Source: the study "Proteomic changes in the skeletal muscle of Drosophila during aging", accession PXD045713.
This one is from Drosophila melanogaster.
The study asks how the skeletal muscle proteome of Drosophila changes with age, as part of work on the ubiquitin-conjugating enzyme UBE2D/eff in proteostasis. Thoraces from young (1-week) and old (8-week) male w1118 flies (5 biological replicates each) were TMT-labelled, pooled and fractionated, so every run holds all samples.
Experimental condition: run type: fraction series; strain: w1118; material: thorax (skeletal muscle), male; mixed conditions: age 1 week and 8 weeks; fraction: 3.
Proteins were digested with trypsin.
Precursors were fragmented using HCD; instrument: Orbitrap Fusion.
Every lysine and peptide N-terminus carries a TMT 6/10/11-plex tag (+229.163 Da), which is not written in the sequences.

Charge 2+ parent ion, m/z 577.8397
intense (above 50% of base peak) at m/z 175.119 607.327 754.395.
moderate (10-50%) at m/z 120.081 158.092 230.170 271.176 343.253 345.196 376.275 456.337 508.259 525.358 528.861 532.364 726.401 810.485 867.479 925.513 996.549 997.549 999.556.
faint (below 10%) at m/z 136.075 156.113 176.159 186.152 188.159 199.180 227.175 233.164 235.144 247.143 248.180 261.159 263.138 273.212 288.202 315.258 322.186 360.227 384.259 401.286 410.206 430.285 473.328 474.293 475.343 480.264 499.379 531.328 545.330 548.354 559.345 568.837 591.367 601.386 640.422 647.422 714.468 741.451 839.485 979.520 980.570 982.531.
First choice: DYVFLLR
Match probability: 99%
Alternative assignments: none
Molecular formula: C53[13C]4H88N11[15N]O13 | Monoisotopic mass: 1153.6698 Da | Mass error: -4.3 ppm | Cleavages seen: 6 of 6 | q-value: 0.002 | Order not fixed by the main ion series: none
Fragment annotation:
m/z 120.081: Imm-F
m/z 136.075: Imm-Y
m/z 158.092: y(1)-NH3
m/z 175.119: y(1)
m/z 199.180: internal LL-CO
m/z 227.175: internal LL
m/z 230.170: whole tag
m/z 233.164: internal FL-CO
m/z 235.144: internal YV-CO
m/z 247.143: internal VF
m/z 261.159: internal FL
m/z 263.138: internal YV
m/z 271.176: y(2)-NH3
m/z 288.202: y(2)
m/z 345.196: b(1)
m/z 360.227: internal VFL
m/z 384.259: y(3)-NH3
m/z 401.286: y(3)
m/z 410.206: internal YVF
m/z 480.264: a(2)
m/z 508.259: b(2)
m/z 531.328: y(4)-NH3
m/z 548.354: y(4)
m/z 568.837: parent-H2O^2
m/z 607.327: b(3)
m/z 647.422: y(5)
m/z 726.401: a(4)
m/z 754.395: b(4)
m/z 810.485: y(6)
m/z 839.485: a(5)
m/z 867.479: b(5)
m/z 980.570: b(6)